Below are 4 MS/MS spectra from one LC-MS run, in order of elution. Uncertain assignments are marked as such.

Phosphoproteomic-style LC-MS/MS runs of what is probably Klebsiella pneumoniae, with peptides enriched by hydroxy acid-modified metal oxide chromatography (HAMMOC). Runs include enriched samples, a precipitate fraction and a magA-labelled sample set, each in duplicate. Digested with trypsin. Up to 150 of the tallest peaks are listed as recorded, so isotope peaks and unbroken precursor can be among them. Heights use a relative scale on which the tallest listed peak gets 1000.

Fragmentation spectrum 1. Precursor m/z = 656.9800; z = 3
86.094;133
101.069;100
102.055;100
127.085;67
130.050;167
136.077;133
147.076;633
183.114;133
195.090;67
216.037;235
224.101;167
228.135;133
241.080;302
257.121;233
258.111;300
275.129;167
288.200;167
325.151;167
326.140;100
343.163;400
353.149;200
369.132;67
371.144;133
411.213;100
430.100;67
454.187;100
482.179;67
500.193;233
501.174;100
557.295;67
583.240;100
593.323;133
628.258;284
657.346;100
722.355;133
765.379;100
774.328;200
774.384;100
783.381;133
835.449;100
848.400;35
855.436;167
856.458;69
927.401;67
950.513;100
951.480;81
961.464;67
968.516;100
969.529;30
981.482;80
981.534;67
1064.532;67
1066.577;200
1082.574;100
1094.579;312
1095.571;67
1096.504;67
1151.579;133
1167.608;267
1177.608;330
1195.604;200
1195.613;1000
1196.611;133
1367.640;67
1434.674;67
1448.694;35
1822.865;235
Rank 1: LNDLENRPAATPGSEEQQ - fairly confident
Matched intensity: 53%
Assignments:
86.094 L/I immonium
101.069 Q immonium
102.055 E immonium
130.050 y1-NH3
147.076 y1
228.135 b2
257.121 y2-H2O
258.111 y2-NH3
275.129 y2
325.151 b3-H2O
326.140 b3-NH3
343.163 b3
500.193 PGSEE internal
628.258 PGSEEQ internal
774.328 y7
774.384 b15-H2O++
783.381 b15++
855.436 b7
1066.577 a10
1094.579 b10
1095.571 b10 M+1
1096.504 y11-H2O
1167.608 a11
1177.608 b11-H2O
1195.604 b11
1196.611 b11 M+1
1367.640 y13-NH3
1822.865 b17

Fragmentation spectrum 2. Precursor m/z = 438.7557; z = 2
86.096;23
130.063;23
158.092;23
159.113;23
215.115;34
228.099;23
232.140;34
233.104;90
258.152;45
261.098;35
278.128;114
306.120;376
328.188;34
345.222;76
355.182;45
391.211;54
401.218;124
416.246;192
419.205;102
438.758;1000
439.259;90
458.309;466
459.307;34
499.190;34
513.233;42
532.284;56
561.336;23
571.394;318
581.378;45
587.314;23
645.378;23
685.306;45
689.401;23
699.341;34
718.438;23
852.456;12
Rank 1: M(ox)ASLLLGR - doubtful
Assignments:
86.096 L/I immonium
158.092 y1-NH3
215.115 y2-NH3
232.140 y2
278.128 a3
306.120 b3
328.188 y3-NH3
345.222 y3
419.205 b4
438.758 precursor++
439.259 precursor++ M+1
458.309 y4
459.307 y4 M+1
532.284 b5
571.394 y5
645.378 b6

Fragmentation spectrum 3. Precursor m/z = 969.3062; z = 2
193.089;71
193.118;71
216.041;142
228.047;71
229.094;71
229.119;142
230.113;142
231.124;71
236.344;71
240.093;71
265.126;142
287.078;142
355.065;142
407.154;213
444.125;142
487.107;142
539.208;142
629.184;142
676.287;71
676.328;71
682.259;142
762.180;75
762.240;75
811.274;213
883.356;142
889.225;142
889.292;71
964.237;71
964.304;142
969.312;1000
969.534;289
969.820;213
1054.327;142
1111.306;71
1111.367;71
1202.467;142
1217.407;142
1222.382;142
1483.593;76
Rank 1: not identified

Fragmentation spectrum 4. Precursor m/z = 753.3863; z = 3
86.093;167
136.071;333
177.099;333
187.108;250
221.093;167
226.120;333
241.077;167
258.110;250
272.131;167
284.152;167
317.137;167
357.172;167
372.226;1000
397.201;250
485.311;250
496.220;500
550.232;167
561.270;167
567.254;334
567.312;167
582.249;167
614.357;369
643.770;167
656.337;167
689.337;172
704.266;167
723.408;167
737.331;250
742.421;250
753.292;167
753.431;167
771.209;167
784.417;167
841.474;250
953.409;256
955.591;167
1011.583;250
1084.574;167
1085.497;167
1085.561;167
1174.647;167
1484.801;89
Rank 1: GFYQASTSELYGLVQEIPQK - fairly confident
Matched intensity: 54%
Assignments:
177.099 a2
221.093 YG internal
226.120 PQ internal
258.110 QE internal
357.172 VQE internal
372.226 y3
485.311 y4
496.220 b4
550.232 b5-NH3
567.254 b5
614.357 y5
737.331 b7-H2O
742.421 y6
841.474 y7
953.409 b9-H2O
1011.583 y9
1174.647 y10